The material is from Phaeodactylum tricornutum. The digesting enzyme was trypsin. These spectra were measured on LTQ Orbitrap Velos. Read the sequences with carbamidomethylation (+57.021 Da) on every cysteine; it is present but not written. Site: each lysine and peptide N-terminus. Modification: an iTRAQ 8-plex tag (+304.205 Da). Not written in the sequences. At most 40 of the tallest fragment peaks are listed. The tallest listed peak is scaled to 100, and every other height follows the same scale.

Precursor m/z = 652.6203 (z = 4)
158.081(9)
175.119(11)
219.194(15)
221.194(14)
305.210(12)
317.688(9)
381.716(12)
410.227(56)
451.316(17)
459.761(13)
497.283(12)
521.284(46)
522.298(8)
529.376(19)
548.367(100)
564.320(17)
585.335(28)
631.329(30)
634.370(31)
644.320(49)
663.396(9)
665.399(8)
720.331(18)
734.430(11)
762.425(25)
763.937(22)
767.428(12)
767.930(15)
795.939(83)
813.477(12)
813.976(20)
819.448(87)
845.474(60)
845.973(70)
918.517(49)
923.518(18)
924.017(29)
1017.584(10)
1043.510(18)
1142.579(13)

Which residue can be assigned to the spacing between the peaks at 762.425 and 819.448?
The two peaks differ by 57.023; this matches glycine (G), residue mass 57.021.

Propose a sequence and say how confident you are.
SELQGVVGGM[Oxidation]YKADPK (99%)

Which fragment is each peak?
y(1) (451.316) | y(2) (548.367) | y(3) (663.396) | y(4) (734.430) | y(6)++ (665.399) | y(8)++ (767.428) | y(9)++ (795.939) | y(10)++ (845.474) | y(12)++ (923.518) | b(2) (521.284) | b(3) (634.370) | b(4) (762.425) | b(5) (819.448) | b(6) (918.517) | b(7) (1017.584) | y(9)-CH4SO++ (763.937) | y(10)-CH4SO++ (813.477) | tag ion (305.210) | y(8)++ M+1 (767.930) | y(10)-CH4SO++ M+1 (813.976) | y(10)++ M+1 (845.973) | y(12)++ M+1 (924.017)

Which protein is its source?
40S ribosomal protein S24 (PTTT1_LOCUS25068, A0A8J9X776), residues 16 to 31.

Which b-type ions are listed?
b2, b3, b4, b5, b6 and b7.